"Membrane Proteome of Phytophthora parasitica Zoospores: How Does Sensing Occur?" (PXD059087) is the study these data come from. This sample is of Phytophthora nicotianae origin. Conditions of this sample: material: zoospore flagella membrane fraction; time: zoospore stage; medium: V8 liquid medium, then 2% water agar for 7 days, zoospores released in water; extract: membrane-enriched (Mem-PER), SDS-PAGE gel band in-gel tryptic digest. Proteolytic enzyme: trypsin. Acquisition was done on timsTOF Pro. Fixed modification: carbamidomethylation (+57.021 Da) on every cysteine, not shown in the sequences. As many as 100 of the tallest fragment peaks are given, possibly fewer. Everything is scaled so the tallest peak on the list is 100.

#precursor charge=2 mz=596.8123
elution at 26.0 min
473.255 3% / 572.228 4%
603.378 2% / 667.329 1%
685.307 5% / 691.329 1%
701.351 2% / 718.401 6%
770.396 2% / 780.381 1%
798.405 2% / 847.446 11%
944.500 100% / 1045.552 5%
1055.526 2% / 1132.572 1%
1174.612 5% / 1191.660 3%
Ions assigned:
* 572.228 = b(5)-H2O
* 603.378 = y(5)
* 685.307 = internal PEDTEL
* 718.401 = y(6)
* 847.446 = y(7)
* 944.500 = y(8)
* 1045.552 = y(9)
Putative peptide: FTPEDTELLK
Confidence in the match: 0.99
Calculated monoisotopic mass: 1191.6023 Da
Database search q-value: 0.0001
Residues the ladder does not order: T6-K10